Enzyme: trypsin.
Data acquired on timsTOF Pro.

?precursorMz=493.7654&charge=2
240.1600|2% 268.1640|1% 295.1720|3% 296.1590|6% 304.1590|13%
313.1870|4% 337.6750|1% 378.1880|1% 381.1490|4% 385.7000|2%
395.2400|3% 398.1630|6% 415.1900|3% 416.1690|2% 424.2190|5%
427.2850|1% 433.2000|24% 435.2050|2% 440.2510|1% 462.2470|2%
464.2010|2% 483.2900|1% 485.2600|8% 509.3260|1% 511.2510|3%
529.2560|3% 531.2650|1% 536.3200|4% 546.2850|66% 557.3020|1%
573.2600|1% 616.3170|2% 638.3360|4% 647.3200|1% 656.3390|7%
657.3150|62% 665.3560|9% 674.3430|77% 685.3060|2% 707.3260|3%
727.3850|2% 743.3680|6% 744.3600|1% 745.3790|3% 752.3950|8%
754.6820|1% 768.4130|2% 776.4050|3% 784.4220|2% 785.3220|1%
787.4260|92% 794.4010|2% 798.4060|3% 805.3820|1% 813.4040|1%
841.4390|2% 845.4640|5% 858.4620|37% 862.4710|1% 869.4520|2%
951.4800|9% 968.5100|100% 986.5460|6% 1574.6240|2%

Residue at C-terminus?
R = arginine.

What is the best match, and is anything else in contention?
QALQLEER
ID confidence: very high, 99%
Alternative assignments: none

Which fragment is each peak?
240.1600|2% [?] 268.1640|1% [?] 295.1720|3% [b3-H2O] 296.1590|6% [b3-NH3] 304.1590|13% [y2]
313.1870|4% [b3] 337.6750|1% [y5²⁺] 378.1880|1% [?] 381.1490|4% [?] 385.7000|2% [y6-NH3²⁺]
395.2400|3% [?] 398.1630|6% [?] 415.1900|3% [y3-H2O] 416.1690|2% [?] 424.2190|5% [b4-NH3]
427.2850|1% [?] 433.2000|24% [y3] 435.2050|2% [?] 440.2510|1% [?] 462.2470|2% [?]
464.2010|2% [?] 483.2900|1% [?] 485.2600|8% [?] 509.3260|1% [?] 511.2510|3% [?]
529.2560|3% [y4-NH3] 531.2650|1% [?] 536.3200|4% [b5-H2O] 546.2850|66% [y4] 557.3020|1% [?]
573.2600|1% [?] 616.3170|2% [?] 638.3360|4% [?] 647.3200|1% [?] 656.3390|7% [?]
657.3150|62% [y5-NH3] 665.3560|9% [b6-H2O] 674.3430|77% [y5] 685.3060|2% [?] 707.3260|3% [?]
727.3850|2% [?] 743.3680|6% [?] 744.3600|1% [?] 745.3790|3% [?] 752.3950|8% [?]
754.6820|1% [?] 768.4130|2% [?] 776.4050|3% [?] 784.4220|2% [?] 785.3220|1% [?]
787.4260|92% [y6] 794.4010|2% [b7-H2O] 798.4060|3% [?] 805.3820|1% [?] 813.4040|1% [?]
841.4390|2% [y7-NH3] 845.4640|5% [?] 858.4620|37% [y7] 862.4710|1% [?] 869.4520|2% [?]
951.4800|9% [?] 968.5100|100% [?] 986.5460|6% [?] 1574.6240|2% [?]